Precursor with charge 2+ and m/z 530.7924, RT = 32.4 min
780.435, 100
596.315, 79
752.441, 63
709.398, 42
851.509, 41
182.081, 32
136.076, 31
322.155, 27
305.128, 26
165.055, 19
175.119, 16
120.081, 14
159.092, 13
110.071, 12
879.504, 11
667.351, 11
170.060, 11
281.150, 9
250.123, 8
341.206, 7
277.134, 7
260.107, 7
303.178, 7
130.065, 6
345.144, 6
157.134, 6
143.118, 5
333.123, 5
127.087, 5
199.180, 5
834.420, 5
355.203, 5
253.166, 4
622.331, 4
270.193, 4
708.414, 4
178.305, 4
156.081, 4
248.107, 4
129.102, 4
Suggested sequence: LRGPGDLAVY
ID confidence: very high
Not ruled out: n/a
PTMs: none
Elemental formula: C48H77N13O14
Calculated mass: 1059.5713 Da
Explained intensity: 63%
Neutral mass: 1059.570 Da
Peptide ends: one end was not made by the enzyme
Residues whose order the peaks leave open: L1-R2, G3-D6
Explained peaks:
780.435, 100 "b8"
596.315, 79 "b6"
752.441, 63 "a8"
709.398, 42 "b7"
851.509, 41 "a9"
182.081, 32 "y1"
136.076, 31 "immonium Y"
322.155, 27 "?"
305.128, 26 "?"
165.055, 19 "?"
175.119, 16 "?"
120.081, 14 "?"
159.092, 13 "?"
110.071, 12 "?"
879.504, 11 "b9"
667.351, 11 "?"
170.060, 11 "?"
281.150, 9 "y2"
250.123, 8 "?"
341.206, 7 "?"
277.134, 7 "?"
260.107, 7 "?"
303.178, 7 "?"
130.065, 6 "?"
345.144, 6 "?"
157.134, 6 "?"
143.118, 5 "?"
333.123, 5 "?"
127.087, 5 "?"
199.180, 5 "?"
834.420, 5 "?"
355.203, 5 "b7²⁺"
253.166, 4 "b2-NH3"
622.331, 4 "?"
270.193, 4 "b2"
708.414, 4 "?"
178.305, 4 "?"
156.081, 4 "?"
248.107, 4 "?"
129.102, 4 "?"

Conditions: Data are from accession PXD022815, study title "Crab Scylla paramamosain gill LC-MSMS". Taxon: Scylla paramamosain. Proteins were subjected to digestion with trypsin. Mass spectrometer Orbitrap Fusion Lumos, fragmentation HCD.